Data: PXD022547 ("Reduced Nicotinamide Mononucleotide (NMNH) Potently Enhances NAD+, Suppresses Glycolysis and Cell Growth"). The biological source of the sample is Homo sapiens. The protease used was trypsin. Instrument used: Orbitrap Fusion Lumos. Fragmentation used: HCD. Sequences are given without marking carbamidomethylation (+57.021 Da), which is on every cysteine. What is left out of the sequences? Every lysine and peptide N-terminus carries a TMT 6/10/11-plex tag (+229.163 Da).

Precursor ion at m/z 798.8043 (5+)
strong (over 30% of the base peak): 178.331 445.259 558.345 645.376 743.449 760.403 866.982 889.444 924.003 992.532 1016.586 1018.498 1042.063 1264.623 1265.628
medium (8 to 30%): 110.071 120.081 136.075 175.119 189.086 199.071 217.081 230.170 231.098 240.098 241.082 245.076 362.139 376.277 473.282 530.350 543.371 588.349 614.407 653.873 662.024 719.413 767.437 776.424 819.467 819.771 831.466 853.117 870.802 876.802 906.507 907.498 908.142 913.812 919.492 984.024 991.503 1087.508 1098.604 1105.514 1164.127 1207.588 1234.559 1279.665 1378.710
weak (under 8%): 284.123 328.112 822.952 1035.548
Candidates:
1. TNISDEESEQATEMLVHNAQNLMQSVKETVR: high, 99%
PTMs: only the fixed ones | Elemental formula: C160[13C]8H279N45[15N]2O60S2 | Calculated monoisotopic mass: 3988.9876 Da | Error: -0.6 ppm | Explained intensity: 67% | Protein: Vinculin (VCL, P18206) | Residues: 1077-1107 | Organism: Homo sapiens | Observed mass: 3988.985 Da | Residues the ladder does not order: T1-N2, T12-E13, N21-L22, Q24-V30
Fragment matches: 175.119 = y(1), 588.349 = y(8)(2+), 653.873 = y(9)(2+), 767.437 = y(11)(2+), 831.466 = y(12)(2+), 866.982 = y(13)(2+), 924.003 = y(14)(2+), 992.532 = y(15)(2+), 662.024 = y(15)(3+), 1042.063 = y(16)(2+), 1098.604 = y(17)(2+), 1164.127 = y(18)(2+), 776.424 = y(18)(3+), 853.117 = y(20)(3+), 876.802 = y(21)(3+), 1378.710 = y(22)(2+), 919.492 = y(22)(3+), 991.503 = y(24)(3+), 445.259 = b(2), 558.345 = b(3), 645.376 = b(4), 760.403 = b(5), 889.444 = b(6), 1018.498 = b(7), 1105.514 = b(8), 1234.559 = b(9), 822.952 = y(12)-NH3(2+), 984.024 = y(15)-NH3(2+), 1087.508 = b(8)-H2O, 530.350 = a(3), 189.086 = int ES-CO, 199.071 = int ES-H2O, 217.081 = int ES, 231.098 = int TE, 245.076 = int DE, 362.139 = int TEM, 110.071 = immonium H, 230.170 = whole tag